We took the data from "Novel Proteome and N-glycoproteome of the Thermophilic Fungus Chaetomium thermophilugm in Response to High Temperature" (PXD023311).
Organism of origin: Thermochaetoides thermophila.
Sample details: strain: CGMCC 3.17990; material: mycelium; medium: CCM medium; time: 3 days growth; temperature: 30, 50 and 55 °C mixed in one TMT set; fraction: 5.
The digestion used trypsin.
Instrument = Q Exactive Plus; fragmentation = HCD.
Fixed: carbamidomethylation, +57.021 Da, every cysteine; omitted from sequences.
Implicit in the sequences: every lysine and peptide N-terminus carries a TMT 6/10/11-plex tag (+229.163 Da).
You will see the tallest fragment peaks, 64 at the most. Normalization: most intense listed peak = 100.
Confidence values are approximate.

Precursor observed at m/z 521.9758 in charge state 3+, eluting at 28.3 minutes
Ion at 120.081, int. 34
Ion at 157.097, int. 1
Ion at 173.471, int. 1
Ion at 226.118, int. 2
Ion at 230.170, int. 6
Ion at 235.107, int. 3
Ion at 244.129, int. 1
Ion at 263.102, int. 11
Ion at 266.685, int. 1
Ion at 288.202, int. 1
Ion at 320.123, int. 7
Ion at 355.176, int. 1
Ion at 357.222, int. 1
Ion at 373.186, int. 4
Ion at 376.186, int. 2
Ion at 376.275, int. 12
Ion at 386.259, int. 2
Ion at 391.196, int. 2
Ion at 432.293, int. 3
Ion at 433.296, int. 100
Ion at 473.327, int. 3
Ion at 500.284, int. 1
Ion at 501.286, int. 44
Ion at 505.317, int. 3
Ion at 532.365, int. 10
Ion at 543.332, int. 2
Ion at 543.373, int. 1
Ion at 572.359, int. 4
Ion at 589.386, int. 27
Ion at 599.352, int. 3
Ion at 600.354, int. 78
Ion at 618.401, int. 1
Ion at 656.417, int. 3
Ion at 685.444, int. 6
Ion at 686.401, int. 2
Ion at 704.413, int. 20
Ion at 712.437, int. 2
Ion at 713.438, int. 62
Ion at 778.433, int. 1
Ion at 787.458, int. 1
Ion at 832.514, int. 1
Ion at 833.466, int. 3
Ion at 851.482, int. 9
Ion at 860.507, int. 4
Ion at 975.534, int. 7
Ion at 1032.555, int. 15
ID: GVDVIFDGVGK
Chance of being right: 0.99
Modified residues: only the fixed ones
Elemental formula: C66[13C]8H120N14[15N]2O20
Explained intensity: 92%
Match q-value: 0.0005
Protein: Probable quinone oxidoreductase (CTHT_0037650, G0S805)
Position in protein: 225-235
Organism: Chaetomium thermophilum
Precursor neutral mass: 1562.906 Da
Assigned peaks:
ion	m/z
Imm-F	120.081
internal GV	157.097
cleaved tag	230.170
internal FD-CO	235.107
internal FD	263.102
y_3++	266.685
internal FDG	320.123
internal IFD	376.186
y_1	376.275
b_2	386.259
y_2	433.296
b_3	501.286
y_3	532.365
y_4-NH3	572.359
y_4	589.386
b_4	600.354
a_5	685.444
y_5-H2O	686.401
y_5	704.413
b_5	713.438
a_6	832.514
y_6-H2O	833.466
y_6	851.482
b_6	860.507
b_7	975.534
b_8	1032.555